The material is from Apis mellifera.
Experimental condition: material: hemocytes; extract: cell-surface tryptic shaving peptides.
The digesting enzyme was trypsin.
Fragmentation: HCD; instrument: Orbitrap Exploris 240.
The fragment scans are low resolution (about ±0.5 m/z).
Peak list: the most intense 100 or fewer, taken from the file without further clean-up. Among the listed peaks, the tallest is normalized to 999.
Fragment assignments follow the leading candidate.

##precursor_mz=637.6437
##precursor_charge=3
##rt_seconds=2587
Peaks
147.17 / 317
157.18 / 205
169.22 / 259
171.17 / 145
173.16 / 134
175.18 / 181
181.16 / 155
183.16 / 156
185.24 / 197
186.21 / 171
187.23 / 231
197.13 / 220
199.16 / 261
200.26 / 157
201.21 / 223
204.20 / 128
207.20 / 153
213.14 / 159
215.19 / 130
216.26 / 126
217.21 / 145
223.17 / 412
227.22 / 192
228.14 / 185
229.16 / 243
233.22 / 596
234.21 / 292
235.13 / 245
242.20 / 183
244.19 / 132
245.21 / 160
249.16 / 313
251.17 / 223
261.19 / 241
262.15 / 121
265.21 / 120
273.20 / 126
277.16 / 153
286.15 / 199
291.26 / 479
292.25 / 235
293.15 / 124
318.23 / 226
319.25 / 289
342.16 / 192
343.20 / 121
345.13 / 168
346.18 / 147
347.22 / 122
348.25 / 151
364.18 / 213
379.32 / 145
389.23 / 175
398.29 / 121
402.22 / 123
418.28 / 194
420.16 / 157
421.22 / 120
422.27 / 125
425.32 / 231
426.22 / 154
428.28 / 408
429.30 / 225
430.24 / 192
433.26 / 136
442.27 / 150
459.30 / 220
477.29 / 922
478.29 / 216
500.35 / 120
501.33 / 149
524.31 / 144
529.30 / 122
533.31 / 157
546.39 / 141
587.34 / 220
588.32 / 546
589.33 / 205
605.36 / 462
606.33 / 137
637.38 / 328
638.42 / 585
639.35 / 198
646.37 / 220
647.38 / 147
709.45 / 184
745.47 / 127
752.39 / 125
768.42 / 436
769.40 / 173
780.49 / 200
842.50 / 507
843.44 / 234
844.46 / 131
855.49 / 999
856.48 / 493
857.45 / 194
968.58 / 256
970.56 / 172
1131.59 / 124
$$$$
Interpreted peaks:
147.17  y1 +K
234.21  y2 +S
291.26  y3 +G
477.29  y5 +GE
605.36  y6 +Q
768.42  y7 +Y
855.49  y8 +S
428.28  y8(2+)
968.58  y9 +L
1131.59  y10 +Y
261.19  b2 +LF
318.23  b3 +G
546.39  b5 +VE
709.45  b6 +Y
780.49  b7 +A
217.21  y2-17
273.20  y3-18
402.22  y4-18
459.30  y5-18
587.34  y6-18
588.32  y6-17
233.22  a2
478.29  y5 iso1
589.33  y6-17 iso1
606.33  y6 iso1
769.40  y7 iso1
856.48  y8 iso1
Rank 1: LFGVEYAYLSYQGEGSK (almost certain)
Molecular formula: C89H127N19O28; Theoretical neutral mass: 1909.9098 Da; Mass error: -0.3 ppm; Matched intensity: 39%; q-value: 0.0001; Order not shown by the fragments: L1-F2, V4-E5, G13-E14